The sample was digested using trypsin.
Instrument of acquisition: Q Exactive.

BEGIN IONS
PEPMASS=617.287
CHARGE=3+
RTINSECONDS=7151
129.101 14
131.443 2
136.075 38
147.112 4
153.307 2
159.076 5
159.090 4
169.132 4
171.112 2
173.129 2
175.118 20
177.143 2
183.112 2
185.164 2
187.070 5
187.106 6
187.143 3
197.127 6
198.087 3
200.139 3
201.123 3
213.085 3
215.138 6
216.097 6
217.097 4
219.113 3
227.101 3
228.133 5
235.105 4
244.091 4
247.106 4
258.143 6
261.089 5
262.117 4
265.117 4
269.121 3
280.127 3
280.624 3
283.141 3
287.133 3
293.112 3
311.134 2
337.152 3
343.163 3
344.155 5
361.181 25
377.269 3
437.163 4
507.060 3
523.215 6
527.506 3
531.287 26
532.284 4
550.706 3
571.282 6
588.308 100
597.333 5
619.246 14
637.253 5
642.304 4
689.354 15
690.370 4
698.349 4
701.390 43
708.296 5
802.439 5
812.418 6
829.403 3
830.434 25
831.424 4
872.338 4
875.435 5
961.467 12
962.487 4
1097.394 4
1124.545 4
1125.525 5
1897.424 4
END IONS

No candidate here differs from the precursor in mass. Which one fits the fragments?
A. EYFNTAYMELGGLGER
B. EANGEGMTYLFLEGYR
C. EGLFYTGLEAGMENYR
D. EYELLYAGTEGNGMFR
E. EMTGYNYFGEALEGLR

The answer is A, EYFNTAYMELGGLGER. Counting the matched b and y ions gives 9 for A, 1 for B, 2 for C, 2 for D and 2 for E.

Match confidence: 99%
Peak labels: 136.075: imm(Y) | 159.076: internal GE-CO | 171.112: internal LG | 175.118: y1+ | 187.070: internal GE | 198.087: internal NT-H2O | 216.097: internal NT | 228.133: internal LGG | 235.105: internal AY | 261.089: internal ME | 262.117: internal FN | 265.117: a2+ | 287.133: y2-NH3+ | 293.112: b2+ | 344.155: y3-NH3+ | 361.181: y3+ | 531.287: y5+ | 571.282: y6-NH3+ | 588.308: y6+ | 637.253: b5-H2O+ | 701.390: y7+ | 708.296: b6-H2O+ | 812.418: y8-H2O+ | 830.434: y8+ | 872.338: b7-NH3+ | 961.467: y9+ | 1124.545: y10+